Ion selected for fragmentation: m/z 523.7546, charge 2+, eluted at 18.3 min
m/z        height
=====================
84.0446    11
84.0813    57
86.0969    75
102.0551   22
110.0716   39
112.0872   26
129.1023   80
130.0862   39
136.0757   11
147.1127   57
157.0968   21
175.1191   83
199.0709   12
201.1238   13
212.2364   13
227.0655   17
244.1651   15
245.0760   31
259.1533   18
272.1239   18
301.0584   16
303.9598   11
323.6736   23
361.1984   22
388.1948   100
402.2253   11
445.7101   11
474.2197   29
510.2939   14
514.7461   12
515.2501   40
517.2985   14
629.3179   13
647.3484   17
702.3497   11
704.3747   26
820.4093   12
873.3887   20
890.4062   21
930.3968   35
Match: VGDEEWRR
Est. probability: 0.99
Modifications: none; Elemental formula: C44H67N15O15; Theoretical neutral mass: 1045.4941 Da; Error: +0.5 ppm; Explained intensity: 53%; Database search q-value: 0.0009; Measured neutral mass: 1045.495 Da; Order not shown by the fragments: W6-R7
Marked peaks: 84.04 imm E-H2O; 102.06 imm E; 112.09 imm R-NH3; 129.10 a(2); 157.10 b(2); 175.12 y(1); 227.07 internal DE-H2O; 245.08 internal DE; 272.12 b(3); 323.67 y(4)^2; 388.19 y(5)^2; 445.71 y(6)^2; 474.22 y(7)^2; 514.75 prec-H2O^2; 517.30 y(3); 629.32 y(4)-NH3; 873.39 y(6)-NH3; 890.41 y(6); 930.40 y(7)-NH3

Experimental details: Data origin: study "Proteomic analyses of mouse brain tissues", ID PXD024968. The sample material stems from Mus musculus. Tissue proteins run briefly into an SDS-PAGE gel, single band excised, trypsin digested; label-free shotgun LC-MS/MS on a Q Exactive HF; Mascot search against mouse SwissProt. The digest was prepared with trypsin. Fragmentation was carried out by HCD, with Q Exactive HF as the instrument.